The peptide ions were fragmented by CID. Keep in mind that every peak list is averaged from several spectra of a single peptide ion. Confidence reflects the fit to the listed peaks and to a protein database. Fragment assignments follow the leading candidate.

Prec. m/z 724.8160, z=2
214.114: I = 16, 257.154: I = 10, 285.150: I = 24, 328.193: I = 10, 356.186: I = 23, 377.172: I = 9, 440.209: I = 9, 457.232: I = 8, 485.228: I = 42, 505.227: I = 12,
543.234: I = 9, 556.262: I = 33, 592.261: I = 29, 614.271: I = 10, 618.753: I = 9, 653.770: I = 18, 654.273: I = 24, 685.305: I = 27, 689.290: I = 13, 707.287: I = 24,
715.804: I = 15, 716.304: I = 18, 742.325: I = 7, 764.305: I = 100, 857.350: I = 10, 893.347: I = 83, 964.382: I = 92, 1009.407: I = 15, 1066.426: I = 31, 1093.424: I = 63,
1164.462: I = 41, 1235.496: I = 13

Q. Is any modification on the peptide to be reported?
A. No, none to report.

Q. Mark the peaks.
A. 377.172 = y(3) | 505.227 = y(5) | 592.261 = y(6) | 707.287 = y(7) | 764.305 = y(8) | 893.347 = y(9) | 964.382 = y(10) | 1093.424 = y(11) | 1164.462 = y(12) | 1235.496 = y(13) | 653.770 = y(14)(2+) | 689.290 = y(15)(2+) | 214.114 = b(3) | 285.150 = b(4) | 356.186 = b(5) | 485.228 = b(6) | 556.262 = b(7) | 685.305 = b(8) | 742.325 = b(9) | 857.350 = b(10) | 257.154 = a(4) | 328.193 = a(5) | 457.232 = a(6) | 715.804 = prec-H2O(2+) | 654.273 = y(14)(2+) iso1 | 716.304 = prec-H2O(2+) iso1

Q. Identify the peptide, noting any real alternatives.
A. AAAAAEAEGDSGASDR
Estimated probability: 0.99
Other possibilities: none found

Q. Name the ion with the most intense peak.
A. The ion y(8) gives the peak at m/z 764.305; it corresponds to the last 8 residues (GDSGASDR), charge 1+.

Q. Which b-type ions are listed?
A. b3, b4, b5, b6, b7, b8, b9 and b10.